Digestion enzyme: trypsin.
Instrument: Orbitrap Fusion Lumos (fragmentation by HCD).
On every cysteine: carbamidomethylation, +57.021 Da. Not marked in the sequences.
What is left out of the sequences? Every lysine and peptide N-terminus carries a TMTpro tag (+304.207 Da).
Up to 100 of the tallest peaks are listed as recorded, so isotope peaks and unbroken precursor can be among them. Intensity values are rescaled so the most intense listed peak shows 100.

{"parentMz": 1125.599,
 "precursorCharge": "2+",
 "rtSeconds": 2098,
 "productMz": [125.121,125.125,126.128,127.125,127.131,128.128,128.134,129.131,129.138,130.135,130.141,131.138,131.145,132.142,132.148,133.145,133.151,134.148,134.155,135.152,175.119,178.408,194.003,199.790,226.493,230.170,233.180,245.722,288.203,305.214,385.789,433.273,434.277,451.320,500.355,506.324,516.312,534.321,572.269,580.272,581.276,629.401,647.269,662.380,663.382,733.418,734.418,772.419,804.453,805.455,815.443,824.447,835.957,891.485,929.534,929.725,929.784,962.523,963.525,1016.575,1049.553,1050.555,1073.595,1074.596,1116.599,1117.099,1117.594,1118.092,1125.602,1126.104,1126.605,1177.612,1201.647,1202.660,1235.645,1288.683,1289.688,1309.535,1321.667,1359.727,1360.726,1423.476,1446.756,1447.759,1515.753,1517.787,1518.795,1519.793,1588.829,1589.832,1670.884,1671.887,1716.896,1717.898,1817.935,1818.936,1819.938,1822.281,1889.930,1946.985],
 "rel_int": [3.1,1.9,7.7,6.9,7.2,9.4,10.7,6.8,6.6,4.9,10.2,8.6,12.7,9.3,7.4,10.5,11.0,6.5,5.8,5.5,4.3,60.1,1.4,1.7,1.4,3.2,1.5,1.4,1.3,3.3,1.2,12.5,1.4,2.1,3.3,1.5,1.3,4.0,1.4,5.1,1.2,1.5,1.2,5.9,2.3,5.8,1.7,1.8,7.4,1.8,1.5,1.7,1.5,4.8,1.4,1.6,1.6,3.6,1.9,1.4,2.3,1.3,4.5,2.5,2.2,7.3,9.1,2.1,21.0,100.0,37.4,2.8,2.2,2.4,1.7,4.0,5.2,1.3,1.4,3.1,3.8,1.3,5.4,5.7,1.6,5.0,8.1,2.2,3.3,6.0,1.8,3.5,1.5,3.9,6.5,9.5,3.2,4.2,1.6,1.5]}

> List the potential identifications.
  QTQAASASQGSASAAEVLLR [fairly high, 90%]

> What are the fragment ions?
reporter (126.128), reporter (127.125), reporter (127.131), reporter (128.128), reporter (128.134), reporter (129.131), reporter (129.138), reporter (130.135), reporter (130.141), reporter (131.138), reporter (131.145), reporter (132.142), reporter (132.148), reporter (133.145), reporter (133.151), reporter (134.148), reporter (134.155), reporter (135.152), y1 (175.119), y2 (288.203), intact tag (305.214), b1 (433.273), b1+i (434.277), y4 (500.355), a2 (506.324), b2-18 (516.312), b2 (534.321), y5 (629.401), b3 (662.380), b3+i (663.382), b4 (733.418), b4+i (734.418), b5 (804.453), b5+i (805.455), b6 (891.485), y9 (929.534), b7 (962.523), b7+i (963.525), y10 (1016.575), b8 (1049.553), b8+i (1050.555), y11 (1073.595), y11+i (1074.596), p-18^2 (1116.599), p-17^2 (1117.099), p-17^2+i (1117.594), p-17^2+2i (1118.092), p^2 (1125.602), b9 (1177.612), y12 (1201.647), y12+i (1202.660), y13 (1288.683), y13+i (1289.688), b11 (1321.667), y14 (1359.727), y14+i (1360.726), y15 (1446.756), y15+i (1447.759), y16 (1517.787), y16+i (1518.795), y16+2i (1519.793), y17 (1588.829), y17+i (1589.832), y18 (1716.896), y19 (1817.935), y19+i (1818.936), y19+2i (1819.938)

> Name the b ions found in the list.
b1, b2, b3, b4, b5, b6, b7, b8, b9 and b11.

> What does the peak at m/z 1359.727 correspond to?
The signal at m/z 1359.727 is annotated y14: the last 14 residues (ASQGSASAAEVLLR), charge 1+.